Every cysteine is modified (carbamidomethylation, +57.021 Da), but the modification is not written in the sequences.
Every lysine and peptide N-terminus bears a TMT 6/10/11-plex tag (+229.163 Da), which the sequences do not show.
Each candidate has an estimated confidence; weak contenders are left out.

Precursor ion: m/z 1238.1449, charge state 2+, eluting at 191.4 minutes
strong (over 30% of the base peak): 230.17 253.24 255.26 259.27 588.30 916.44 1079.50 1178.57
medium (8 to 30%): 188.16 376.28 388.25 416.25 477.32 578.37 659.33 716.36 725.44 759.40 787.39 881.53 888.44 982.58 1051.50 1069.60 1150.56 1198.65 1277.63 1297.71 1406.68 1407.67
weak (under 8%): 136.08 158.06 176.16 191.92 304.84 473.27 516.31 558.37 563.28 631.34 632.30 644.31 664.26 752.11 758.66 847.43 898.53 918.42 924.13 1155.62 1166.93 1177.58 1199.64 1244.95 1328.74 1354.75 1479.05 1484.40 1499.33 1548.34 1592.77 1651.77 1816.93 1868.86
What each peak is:
376.28	y1
477.32	y2
578.37	y3
725.44	y4
881.53	y6
982.58	y7
1069.60	y8
1198.65	y9
1297.71	y10
416.25	b1
473.27	b2
588.30	b3
659.33	b4
716.36	b5
787.39	b6
916.44	b7
1079.50	b8
1178.57	b9
1277.63	b10
1406.68	b11
1651.77	b14
388.25	a1
631.34	a4
759.40	a6
888.44	a7
1051.50	a8
136.08	imm Y
230.17	whole tag
1407.67	b11 13C
Interpretation: WGDAGAEYVVESTGVFTTK [near certain]
Formula: C107[13C]8H173N23[15N]2O35; Explained intensity: 62%; Bonds covered: 18 of 18; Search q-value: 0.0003

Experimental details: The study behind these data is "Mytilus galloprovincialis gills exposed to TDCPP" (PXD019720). The biological material was derived from Mytilus galloprovincialis. Conditions of this sample: run type: fraction series; material: gills; mixed conditions: control, solvent control (acetone) and TDCPP 10 µg/L at 7 and 28 days; extract: high pH reversed-phase peptide fraction; fraction: fraction 5. Enzymatic digestion was performed using trypsin. The measurements were made on LTQ Orbitrap Elite.